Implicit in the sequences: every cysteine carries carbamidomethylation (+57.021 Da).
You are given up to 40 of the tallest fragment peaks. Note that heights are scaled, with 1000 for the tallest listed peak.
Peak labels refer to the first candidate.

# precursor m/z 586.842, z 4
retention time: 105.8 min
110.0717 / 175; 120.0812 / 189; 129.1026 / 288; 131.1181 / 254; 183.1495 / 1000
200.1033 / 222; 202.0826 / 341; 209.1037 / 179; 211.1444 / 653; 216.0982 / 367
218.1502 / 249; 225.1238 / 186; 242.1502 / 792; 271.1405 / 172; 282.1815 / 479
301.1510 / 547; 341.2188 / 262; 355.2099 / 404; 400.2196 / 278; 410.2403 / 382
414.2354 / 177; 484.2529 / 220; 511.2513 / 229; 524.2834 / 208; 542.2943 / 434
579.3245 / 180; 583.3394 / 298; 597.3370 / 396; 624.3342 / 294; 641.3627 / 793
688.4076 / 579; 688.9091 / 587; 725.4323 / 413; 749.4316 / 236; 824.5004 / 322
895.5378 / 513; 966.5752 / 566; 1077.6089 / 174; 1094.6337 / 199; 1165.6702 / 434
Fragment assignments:
218.1502 → y2 +AK
355.2099 → y3 +H
484.2529 → y4 +E
597.3370 → y5 +L
725.4323 → y6 +K
824.5004 → y7 +V
895.5378 → y8 +A
966.5752 → y9 +A
1094.6337 → y10 +Q
1165.6702 → y11 +A
583.3394 → y11^2
688.4076 → y13^2 +PL
242.1502 → b2 +LQ
341.2188 → b3 +V
542.2943 → b5 +SN
641.3627 → b6 +V
129.1026 → y1-18
579.3245 → y5-18
1077.6089 → y10-17
225.1238 → b2-17
410.2403 → b4-18
524.2834 → b5-18
624.3342 → b6-17
183.1495 → int PL-28
200.1033 → int AQ
202.0826 → int SN
209.1037 → int HA
211.1444 → int PL
216.0982 → int SQ
271.1405 → int AQA
282.1815 → int PLA
301.1510 → int VSN
400.2196 → int VSNV
414.2354 → int SNVL
110.0717 → immonium H
688.9091 → y13^2 isotope
Candidate sequences:
1) LQVSNVLSQPLAQAAVKLEHAK (confidence 0.99)
PTMs: none
Monoisotopic mass: 2343.3274 Da
Explained intensity: 94%
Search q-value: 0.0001
Taxon: Mus musculus
Observed mass: 2343.339 Da

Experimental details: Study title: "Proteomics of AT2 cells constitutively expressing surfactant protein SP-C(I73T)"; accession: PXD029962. Taxon: Mus musculus. Protease: trypsin. Spectra were recorded on Q Exactive HF using HCD fragmentation.